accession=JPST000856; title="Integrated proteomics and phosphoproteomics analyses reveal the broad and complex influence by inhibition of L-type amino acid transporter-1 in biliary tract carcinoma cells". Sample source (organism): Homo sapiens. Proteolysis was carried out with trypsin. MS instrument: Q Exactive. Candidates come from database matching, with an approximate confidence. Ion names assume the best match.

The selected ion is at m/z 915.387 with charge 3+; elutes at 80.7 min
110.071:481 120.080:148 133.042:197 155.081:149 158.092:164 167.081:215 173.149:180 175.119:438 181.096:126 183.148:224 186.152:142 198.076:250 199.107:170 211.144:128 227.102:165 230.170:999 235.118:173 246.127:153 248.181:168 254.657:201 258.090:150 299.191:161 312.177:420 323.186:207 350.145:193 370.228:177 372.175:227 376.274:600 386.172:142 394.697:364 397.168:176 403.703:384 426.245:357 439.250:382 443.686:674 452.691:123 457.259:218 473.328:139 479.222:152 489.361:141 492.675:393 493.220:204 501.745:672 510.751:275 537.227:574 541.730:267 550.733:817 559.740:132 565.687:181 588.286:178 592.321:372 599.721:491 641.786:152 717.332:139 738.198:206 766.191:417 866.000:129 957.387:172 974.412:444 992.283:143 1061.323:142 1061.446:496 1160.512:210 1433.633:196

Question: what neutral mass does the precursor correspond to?
Subtract 1.00728 from the m/z and multiply the result by 3: 2743.139 Da.

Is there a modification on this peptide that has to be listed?
Yes, specifically a TMT 6/10/11-plex tag on the N-terminus, phosphorylation on S1, phosphorylation on S3, carbamidomethylation on C10 and carbamidomethylation on C15.

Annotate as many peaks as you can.
- y1, 175.119
- y2, 312.177
- y4, 588.286
- y5, 717.332
- y7, 974.412
- y8, 1061.446
- y9, 1160.512
- y11, 1433.633
- b1, 397.168
- b6++, 492.675
- b8++, 599.721
- y1-NH3, 158.092
- y7-NH3, 957.387
- b2-H3PO4, 370.228
- b3-H3PO4, 537.227
- b5-H3PO4++, 386.172
- b6-H3PO4++, 443.686
- b7-H3PO4++, 493.220
- b8-H3PO4++, 550.733
- int PH, 235.118
- int PC[Carbamidomethyl], 258.090
- int PHD, 350.145
- imm. H, 110.071
- imm. F, 120.080
- imm. C(cam), 133.042
- intact tag, 230.170

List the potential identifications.
[TMT6plex]-S[Phospho]AS[Phospho]PHDVDLC[Carbamidomethyl]LVSPC[Carbamidomethyl]EFEHR
Posterior probability: 0.99